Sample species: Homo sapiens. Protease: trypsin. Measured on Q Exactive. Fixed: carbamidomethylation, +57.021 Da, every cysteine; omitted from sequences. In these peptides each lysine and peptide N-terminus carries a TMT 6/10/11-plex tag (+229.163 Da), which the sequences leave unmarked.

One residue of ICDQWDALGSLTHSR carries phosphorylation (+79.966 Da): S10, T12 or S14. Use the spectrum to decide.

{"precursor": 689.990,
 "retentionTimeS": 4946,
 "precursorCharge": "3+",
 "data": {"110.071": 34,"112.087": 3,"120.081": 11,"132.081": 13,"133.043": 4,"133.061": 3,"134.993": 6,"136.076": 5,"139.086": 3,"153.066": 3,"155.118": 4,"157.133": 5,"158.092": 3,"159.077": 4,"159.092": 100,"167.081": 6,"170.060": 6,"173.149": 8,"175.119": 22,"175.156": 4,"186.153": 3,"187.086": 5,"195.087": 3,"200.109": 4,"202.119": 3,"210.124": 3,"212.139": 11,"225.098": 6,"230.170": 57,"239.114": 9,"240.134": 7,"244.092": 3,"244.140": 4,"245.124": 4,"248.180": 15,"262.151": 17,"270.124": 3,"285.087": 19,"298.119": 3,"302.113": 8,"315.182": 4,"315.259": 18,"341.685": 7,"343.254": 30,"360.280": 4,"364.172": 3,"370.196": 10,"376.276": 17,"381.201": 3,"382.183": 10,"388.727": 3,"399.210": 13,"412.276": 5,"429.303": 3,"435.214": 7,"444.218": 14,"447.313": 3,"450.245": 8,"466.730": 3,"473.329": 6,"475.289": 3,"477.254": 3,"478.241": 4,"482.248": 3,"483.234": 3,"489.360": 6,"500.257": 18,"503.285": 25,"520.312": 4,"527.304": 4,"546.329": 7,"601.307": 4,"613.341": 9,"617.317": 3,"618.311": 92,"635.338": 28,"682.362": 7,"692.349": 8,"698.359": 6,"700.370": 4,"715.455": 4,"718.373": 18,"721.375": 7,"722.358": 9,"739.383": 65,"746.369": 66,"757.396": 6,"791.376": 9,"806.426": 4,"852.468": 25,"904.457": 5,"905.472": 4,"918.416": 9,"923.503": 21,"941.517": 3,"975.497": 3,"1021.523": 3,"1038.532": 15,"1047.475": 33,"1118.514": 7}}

The answer is S10, corresponding to ICDQWDALGS(ph)LTHSR. Looking at y4 at 500.257 and y5 at 613.341, the match is with S10, not with T12. The fragment evidence, y2 at 262.151, y3 at 399.210 and y4 at 500.257, agrees with S10 but not with S14.

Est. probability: 99%
Peak annotations:
110.07,immonium H
112.09,immonium R-NH3
133.04,immonium C(cam)
158.09,y1-NH3
159.09,immonium W
175.12,y1
200.11,y3++
225.10,internal HS
230.17,cleaved tag
239.11,internal TH
244.09,internal DQ
244.14,y2-H2O
245.12,y2-NH3
262.15,y2
302.11,internal WD
315.26,a1
341.69,y6-H3PO4++
343.25,b1
370.20,y7-H3PO4++
381.20,y3-H2O
382.18,y3-NH3
399.21,y3
475.29,a2
482.25,y4-H2O
483.23,y4-NH3
500.26,y4
503.29,b2
613.34,y5
618.31,b3
682.36,y6-H3PO4
718.37,a4
739.38,y7-H3PO4
746.37,b4
852.47,y8-H3PO4
923.50,y9-H3PO4
1038.53,y10-H3PO4
1047.48,b6
1118.51,b7